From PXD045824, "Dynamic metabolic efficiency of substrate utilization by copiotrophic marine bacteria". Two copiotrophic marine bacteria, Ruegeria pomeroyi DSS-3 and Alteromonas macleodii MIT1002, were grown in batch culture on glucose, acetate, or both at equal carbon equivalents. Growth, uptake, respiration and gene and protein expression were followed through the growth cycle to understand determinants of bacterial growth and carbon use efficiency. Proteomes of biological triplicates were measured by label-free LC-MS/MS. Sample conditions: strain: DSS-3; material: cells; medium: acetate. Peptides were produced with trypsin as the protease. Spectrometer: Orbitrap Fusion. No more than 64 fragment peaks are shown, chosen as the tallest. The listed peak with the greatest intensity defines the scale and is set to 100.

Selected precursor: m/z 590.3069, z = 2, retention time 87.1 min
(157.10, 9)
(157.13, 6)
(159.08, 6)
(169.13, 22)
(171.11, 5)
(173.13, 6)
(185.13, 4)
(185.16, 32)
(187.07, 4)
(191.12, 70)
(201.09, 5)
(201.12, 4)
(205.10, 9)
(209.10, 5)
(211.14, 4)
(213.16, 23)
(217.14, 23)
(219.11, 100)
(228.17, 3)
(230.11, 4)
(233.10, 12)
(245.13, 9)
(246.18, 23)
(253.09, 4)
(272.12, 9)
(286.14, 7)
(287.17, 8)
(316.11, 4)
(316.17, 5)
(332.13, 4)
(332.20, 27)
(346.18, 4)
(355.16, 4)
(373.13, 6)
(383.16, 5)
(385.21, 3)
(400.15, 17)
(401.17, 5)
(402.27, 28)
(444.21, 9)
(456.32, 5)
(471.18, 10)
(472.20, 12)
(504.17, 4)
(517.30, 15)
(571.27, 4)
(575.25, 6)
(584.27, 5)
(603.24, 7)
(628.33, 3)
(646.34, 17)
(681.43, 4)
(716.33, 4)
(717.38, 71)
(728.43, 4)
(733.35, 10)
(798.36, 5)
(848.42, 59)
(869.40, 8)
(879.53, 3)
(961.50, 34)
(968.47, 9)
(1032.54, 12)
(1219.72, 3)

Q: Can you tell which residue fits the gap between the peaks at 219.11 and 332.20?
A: Gap: 113.09 | Match: leucine or isoleucine (L/I) | Residue mass: 113.08

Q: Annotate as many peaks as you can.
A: y2 +VK 246.18, y4 +GV 402.27, y5 +D 517.30, y6 +E 646.34, y7 +A 717.38, y8 +M 848.42, y9 +L 961.50, y10 +A 1032.54, b2 +FA 219.11, b3 +L 332.20, y2-H2O 228.17, y6-H2O 628.33, a2 191.12, internal GV 157.10, internal AL-CO 157.13, internal AL 185.13, internal AE 201.09, internal LM-CO 217.14, internal LM 245.13, internal DGV 272.12, internal AED 316.11, internal ALM 316.17, internal MAE 332.13, internal AEDG 373.13, internal EDGV 401.17

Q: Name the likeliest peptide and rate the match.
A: FALMAEDGVVK
Assignment confidence: near certain, 99%

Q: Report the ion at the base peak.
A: Peak m/z 219.11 -> b2: the first 2 residues (FA), charge 1+.

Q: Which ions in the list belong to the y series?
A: y2, y4, y5, y6, y7, y8, y9 and y10.

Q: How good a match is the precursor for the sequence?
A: Calculation gives m/z 590.3075, hence an error of -1.1 ppm.